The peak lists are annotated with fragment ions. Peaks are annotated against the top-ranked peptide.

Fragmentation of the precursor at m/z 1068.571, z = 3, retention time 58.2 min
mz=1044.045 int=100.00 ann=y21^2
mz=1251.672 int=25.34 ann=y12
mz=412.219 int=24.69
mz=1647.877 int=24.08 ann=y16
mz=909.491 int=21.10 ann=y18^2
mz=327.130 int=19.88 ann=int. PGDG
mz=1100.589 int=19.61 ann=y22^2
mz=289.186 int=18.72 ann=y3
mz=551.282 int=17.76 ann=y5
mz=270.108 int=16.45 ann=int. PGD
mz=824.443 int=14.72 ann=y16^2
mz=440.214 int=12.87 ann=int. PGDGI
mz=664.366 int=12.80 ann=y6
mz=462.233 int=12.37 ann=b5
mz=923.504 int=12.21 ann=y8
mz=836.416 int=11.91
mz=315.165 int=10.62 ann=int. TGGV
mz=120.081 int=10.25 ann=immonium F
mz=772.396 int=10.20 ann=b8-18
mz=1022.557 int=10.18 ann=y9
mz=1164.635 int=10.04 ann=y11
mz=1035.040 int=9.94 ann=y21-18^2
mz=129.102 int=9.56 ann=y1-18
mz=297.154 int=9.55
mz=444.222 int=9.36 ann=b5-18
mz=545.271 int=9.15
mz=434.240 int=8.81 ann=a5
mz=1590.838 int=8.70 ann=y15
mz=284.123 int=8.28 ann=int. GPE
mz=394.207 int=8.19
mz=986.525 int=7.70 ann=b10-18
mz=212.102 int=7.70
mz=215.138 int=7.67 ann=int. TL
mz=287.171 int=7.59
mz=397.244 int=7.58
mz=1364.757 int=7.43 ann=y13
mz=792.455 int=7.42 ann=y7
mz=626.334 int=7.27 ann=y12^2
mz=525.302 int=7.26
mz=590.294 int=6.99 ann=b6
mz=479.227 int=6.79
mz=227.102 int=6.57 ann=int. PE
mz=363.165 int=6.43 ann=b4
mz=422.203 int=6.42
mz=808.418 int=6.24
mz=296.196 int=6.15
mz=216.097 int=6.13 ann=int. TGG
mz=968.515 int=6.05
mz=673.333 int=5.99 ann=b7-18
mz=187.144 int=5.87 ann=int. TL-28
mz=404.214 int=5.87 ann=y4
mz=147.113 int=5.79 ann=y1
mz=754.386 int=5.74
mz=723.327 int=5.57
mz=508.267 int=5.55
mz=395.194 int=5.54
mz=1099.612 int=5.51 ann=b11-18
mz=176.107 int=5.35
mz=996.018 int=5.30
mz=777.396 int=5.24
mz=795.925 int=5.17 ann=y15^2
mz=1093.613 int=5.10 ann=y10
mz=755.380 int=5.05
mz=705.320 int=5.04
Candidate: FTGGVQTVTLIPGDGIGPEISAAVMKIFDAAK [0.99]
Modified residues: none; Explained intensity: 76%; Cleavages seen: 20 of 31; Protein: Isocitrate dehydrogenase [NAD] subunit alpha, mitochondrial (IDH3A, P50213); Protein's organism: Homo sapiens

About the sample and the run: Species sampled: Homo sapiens. The fragmentation method was HCD.